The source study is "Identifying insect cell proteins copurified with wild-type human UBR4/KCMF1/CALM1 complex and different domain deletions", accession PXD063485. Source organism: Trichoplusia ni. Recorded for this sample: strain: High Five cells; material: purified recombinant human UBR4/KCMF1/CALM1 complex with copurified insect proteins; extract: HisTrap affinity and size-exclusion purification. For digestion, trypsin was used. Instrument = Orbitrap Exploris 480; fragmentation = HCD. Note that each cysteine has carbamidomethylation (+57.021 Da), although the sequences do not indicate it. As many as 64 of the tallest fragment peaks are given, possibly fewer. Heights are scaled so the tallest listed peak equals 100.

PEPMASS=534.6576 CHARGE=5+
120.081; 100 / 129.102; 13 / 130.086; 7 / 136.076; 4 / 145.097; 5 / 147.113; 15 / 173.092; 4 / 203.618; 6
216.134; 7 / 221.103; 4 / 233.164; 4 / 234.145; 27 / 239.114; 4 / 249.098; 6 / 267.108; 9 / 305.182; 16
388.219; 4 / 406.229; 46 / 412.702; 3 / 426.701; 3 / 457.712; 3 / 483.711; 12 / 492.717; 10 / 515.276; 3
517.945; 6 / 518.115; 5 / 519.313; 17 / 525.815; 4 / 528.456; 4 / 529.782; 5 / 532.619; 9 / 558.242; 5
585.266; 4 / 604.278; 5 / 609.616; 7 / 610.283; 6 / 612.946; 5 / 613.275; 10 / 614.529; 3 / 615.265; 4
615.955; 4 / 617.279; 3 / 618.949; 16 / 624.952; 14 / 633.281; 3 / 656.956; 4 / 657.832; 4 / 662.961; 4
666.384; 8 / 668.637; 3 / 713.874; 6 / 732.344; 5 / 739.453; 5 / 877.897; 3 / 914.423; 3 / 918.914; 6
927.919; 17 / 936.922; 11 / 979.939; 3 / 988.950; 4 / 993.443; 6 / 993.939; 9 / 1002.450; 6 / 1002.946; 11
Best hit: EHTHQVHDMQLSRDGTMFITASK
Estimated confidence: almost certain
Modified residues: none | Calculated monoisotopic mass: 2668.2486 Da | Precursor error: +1.1 ppm | Cleavages seen: 13 of 22 | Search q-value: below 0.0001 | From protein: Eukaryotic translation initiation factor 3 subunit I (LOC113494477, A0A7E5VK21) | Measured neutral mass: 2668.252 Da
Matched peaks:
- 147.113: y1
- 234.145: y2
- 305.182: y3
- 406.229: y4
- 203.618: y4²⁺
- 519.313: y5
- 666.384: y6
- 713.874: y13²⁺
- 267.108: b2
- 633.281: b5
- 732.344: b6
- 492.717: b8²⁺
- 558.242: b9²⁺
- 936.922: b16²⁺
- 624.952: b16³⁺
- 1002.450: b17²⁺
- 668.637: b17³⁺
- 129.102: y1-H2O
- 130.086: y1-NH3
- 216.134: y2-H2O
- 388.219: y4-H2O
- 249.098: b2-H2O
- 615.265: b5-H2O
- 483.711: b8-H2O²⁺
- 877.897: b15-NH3²⁺
- 927.919: b16-H2O²⁺
- 993.443: b17-H2O²⁺
- 993.939: b17-NH3²⁺
- 239.114: a2
- 145.097: internal-TA-CO
- 173.092: internal-TA
- 120.081: imm(F)
- 1002.946: b17²⁺+i